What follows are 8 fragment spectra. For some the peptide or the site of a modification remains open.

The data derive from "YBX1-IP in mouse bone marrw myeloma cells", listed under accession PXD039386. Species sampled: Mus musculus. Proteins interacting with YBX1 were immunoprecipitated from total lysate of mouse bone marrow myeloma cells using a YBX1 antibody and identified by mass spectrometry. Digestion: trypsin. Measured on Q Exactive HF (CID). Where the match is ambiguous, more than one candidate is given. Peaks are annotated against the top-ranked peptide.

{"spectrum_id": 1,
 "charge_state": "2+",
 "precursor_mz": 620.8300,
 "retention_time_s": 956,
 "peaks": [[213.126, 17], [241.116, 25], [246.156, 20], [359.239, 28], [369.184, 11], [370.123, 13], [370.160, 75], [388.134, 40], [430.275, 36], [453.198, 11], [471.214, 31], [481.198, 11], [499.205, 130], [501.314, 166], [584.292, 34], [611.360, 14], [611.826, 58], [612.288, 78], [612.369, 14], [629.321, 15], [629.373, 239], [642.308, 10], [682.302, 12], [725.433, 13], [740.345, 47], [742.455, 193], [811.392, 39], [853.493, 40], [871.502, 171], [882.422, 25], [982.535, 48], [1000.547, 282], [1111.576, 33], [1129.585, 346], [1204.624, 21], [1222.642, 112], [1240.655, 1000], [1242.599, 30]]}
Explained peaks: none
Peptide matches: no peptide assigned

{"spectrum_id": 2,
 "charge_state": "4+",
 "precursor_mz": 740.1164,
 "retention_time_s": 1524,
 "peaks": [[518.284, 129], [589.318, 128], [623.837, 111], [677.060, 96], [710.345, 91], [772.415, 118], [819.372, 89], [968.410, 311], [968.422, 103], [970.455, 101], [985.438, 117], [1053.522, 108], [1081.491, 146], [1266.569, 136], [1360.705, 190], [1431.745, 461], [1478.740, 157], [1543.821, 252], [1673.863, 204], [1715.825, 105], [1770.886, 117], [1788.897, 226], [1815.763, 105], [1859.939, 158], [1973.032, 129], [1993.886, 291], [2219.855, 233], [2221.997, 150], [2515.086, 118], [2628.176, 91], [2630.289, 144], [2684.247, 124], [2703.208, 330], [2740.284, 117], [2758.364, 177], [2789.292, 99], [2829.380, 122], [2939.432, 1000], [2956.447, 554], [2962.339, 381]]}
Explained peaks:
ion	m/z
y(4)	518.28
y(5)	589.32
y(12)++	623.84
b(8)-NH3	968.41
b(8)	985.44
b(9)-NH3	1081.49
b(11)-H2O	1266.57
y(13)	1360.71
y(14)	1431.75
y(16)	1673.86
y(17)-H2O	1770.89
y(17)	1788.90
y(18)	1859.94
y(19)	1973.03
y(24)	2630.29
y(25)	2758.36
y(26)	2829.38
Peptide matches: {"QAQQERDELADEIANSSGK[Carbamidomethyl]GALALEEK": 0.35, "anything else": 0.65}

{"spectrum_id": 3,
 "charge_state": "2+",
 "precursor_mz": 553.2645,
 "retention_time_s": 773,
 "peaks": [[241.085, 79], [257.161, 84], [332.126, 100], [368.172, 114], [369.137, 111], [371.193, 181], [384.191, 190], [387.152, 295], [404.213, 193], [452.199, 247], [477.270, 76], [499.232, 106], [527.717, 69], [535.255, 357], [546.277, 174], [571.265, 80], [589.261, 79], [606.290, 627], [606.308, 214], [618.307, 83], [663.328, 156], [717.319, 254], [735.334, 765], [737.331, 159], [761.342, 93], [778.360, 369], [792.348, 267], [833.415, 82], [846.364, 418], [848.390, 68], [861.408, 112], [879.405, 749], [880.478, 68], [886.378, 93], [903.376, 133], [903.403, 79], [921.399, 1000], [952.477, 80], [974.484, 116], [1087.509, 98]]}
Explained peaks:
ion	m/z
y(2)-H2O	257.16
internal EAM	332.13
y(6)++	368.17
b(3)	371.19
internal E[Carbamidomethyl]EA	387.15
y(3)	404.21
y(7)-H2O++	452.20
y(4)	535.26
b(5)	571.27
y(5)-NH3	589.26
y(5)	606.29
y(6)-H2O	717.32
y(6)	735.33
y(7)-H2O	903.38
y(7)	921.40
Peptide matches: {"ALE[Carbamidomethyl]EAMEQK": 0.60, "[Carbamidomethyl]-ALEEAMEQK": 0.15, "anything else": 0.25}
Too few site-determining ions to place the modification firmly.

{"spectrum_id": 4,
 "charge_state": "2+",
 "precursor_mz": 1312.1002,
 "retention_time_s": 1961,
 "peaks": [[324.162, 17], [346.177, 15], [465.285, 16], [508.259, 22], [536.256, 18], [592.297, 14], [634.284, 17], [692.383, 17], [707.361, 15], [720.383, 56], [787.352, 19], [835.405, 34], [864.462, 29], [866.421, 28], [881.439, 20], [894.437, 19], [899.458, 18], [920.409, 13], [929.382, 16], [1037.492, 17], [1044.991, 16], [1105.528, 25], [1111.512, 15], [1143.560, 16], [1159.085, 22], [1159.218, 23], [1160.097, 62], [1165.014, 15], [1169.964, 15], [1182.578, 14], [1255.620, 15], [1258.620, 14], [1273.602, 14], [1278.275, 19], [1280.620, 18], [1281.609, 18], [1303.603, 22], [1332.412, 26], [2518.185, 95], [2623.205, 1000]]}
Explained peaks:
ion	m/z
a(4)	508.26
b(4)	536.26
a(6)	692.38
y(6)	707.36
b(6)	720.38
b(7)	835.41
b(9)	1111.51
precursor-NH3++	1303.60
precursor	2623.21
Peptide matches: {"LC[Carbamidomethyl]YVALDFEQEM[Oxidation]ATAASSSSLE[Carbamidomethyl]K": 0.35, "anything else": 0.65}

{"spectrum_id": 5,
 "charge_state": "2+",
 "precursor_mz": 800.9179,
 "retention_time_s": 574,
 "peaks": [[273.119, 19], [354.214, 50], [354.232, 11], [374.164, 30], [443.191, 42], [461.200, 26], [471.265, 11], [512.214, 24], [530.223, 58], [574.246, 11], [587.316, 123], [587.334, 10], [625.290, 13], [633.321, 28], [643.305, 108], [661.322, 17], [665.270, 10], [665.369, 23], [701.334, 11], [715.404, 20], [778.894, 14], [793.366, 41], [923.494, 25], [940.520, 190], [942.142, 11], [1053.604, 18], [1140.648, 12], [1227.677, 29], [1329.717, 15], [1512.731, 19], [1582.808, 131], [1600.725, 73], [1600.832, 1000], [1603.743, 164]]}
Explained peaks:
ion	m/z
b(2)	273.12
internal PQK	354.21
b(3)	374.16
b(4)-H2O	443.19
b(4)	461.20
b(5)-H2O	530.22
y(5)	587.32
a(6)	633.32
b(6)-H2O	643.31
b(6)	661.32
y(6)	715.40
y(8)-NH3	923.49
y(8)	940.52
y(9)	1053.60
y(10)	1140.65
y(11)	1227.68
precursor	1600.83
Peptide matches: {"[Carbamidomethyl]-SQTSSIPQKPQTNK": 0.70, "anything else": 0.30}

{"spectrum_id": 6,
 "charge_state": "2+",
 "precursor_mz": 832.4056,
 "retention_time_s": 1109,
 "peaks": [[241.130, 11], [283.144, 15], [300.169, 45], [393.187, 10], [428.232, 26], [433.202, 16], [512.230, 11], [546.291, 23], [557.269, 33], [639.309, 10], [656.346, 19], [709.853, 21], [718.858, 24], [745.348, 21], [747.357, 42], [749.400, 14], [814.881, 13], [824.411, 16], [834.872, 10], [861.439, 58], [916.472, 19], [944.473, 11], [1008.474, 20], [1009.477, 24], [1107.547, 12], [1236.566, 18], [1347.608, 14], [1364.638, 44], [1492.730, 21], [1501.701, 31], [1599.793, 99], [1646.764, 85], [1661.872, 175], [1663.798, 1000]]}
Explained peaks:
ion	m/z
b(2)-NH3	283.14
b(2)	300.17
b(6)-H2O++	393.19
b(3)	428.23
y(3)	433.20
y(4)	546.29
b(4)	557.27
b(5)-NH3	639.31
b(5)	656.35
b(12)++	745.35
y(7)	861.44
b(7)	916.47
y(8)-CH4SO	944.47
y(8)	1008.47
y(8) isotope	1009.48
y(9)	1107.55
y(10)	1236.57
y(11)-NH3	1347.61
y(11)	1364.64
y(12)	1492.73
precursor	1663.80
Peptide matches: {"[Carbamidomethyl]-NKQEVM[Oxidation]ISDLEER": 0.70, "NK[Carbamidomethyl]QEVM[Oxidation]ISDLEER": 0.15, "anything else": 0.15}
Too few site-determining ions to place the modification firmly.

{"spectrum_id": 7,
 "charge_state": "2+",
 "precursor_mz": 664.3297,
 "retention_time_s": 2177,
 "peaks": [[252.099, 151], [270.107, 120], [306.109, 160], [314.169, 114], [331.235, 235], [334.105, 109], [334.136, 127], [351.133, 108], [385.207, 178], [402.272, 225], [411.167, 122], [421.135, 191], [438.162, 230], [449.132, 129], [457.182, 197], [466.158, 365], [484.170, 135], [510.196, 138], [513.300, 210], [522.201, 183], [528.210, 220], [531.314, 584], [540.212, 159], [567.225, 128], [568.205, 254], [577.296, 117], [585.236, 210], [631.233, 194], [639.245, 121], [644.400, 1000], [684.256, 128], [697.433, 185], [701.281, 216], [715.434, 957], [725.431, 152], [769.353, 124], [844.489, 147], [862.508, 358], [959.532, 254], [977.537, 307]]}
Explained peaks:
ion	m/z
a(2)	252.10
y(3)	331.24
b(3)-NH3	334.11
b(3)	351.13
internal AIEA	385.21
y(4)	402.27
a(4)	438.16
b(4)-NH3	449.13
b(4)	466.16
y(5)-H2O	513.30
y(5)	531.31
y(6)	644.40
b(6)	684.26
y(7)-H2O	697.43
y(7)	715.43
y(8)-H2O	844.49
y(8)	862.51
y(9)-H2O	959.53
y(9)	977.54
Peptide matches: {"EQADFAIEALAK, carrying a sodium ion in place of a proton (+21.982 Da) at an undetermined site": 0.45, "EQADFALEALAK and a sodium ion in place of a proton (+21.982 Da), position not fixed by the fragments": 0.45}
The sequence fits with Ile and with Leu.

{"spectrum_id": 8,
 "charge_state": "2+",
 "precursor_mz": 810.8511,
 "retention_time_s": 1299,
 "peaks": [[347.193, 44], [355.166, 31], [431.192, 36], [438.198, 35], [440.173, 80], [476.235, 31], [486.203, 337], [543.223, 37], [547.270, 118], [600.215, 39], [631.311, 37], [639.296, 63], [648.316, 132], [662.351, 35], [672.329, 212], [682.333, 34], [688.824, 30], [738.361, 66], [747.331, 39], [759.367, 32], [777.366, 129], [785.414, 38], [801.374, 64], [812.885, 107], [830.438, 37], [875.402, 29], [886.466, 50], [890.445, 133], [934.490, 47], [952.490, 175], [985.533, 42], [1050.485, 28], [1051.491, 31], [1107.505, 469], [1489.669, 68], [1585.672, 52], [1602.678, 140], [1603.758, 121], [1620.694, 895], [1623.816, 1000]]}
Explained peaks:
ion	m/z
y(3)	347.19
y(4)	476.24
y(5)	547.27
y(6)	648.32
y(7)	777.37
y(8)	890.45
y(9)	1050.49
y(9) isotope	1051.49
y(10)	1107.51
y(14)	1489.67
precursor	1620.69
Peptide matches: {"MED[Dehydrated]GVGC[Carbamidomethyl]LETAEEAK": 0.45, "ME[Dehydrated]DGVGC[Carbamidomethyl]LETAEEAK": 0.40, "anything else": 0.15}
Too few site-determining ions to place the modification firmly.